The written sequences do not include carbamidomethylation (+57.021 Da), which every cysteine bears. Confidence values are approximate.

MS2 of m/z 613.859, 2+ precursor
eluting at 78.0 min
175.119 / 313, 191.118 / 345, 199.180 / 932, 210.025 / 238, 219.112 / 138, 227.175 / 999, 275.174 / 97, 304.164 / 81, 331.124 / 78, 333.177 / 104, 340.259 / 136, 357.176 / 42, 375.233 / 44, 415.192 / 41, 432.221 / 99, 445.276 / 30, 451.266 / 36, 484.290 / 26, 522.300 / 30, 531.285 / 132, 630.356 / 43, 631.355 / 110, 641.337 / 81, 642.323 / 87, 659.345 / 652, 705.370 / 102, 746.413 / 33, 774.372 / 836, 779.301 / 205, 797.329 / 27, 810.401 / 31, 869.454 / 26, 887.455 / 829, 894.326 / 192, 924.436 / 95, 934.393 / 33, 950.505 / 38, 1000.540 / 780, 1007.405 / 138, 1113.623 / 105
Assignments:
* 175.119 = y1
* 304.164 = y2
* 432.221 = y3
* 531.285 = y4
* 659.345 = y5
* 774.372 = y6
* 887.455 = y7
* 1000.540 = y8
* 1113.623 = y9
* 227.175 = b2
* 340.259 = b3
* 415.192 = y3-NH3
* 641.337 = y5-H2O
* 642.323 = y5-NH3
* 869.454 = y7-H2O
* 199.180 = a2
* 357.176 = int. LDQ
Candidates:
* ILILDQVQER 0.99
Mods: none | Formula: C54H95N15O17 | Monoisotopic mass: 1225.7030 Da | Bond coverage: 9 of 9 | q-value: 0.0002 | Order taken from the database: none

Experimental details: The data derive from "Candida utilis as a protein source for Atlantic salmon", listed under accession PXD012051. The sample was obtained from Salmo salar. Experimental condition: material: blood plasma. Proteolysis was carried out with trypsin. Note that the instrument was Q Exactive.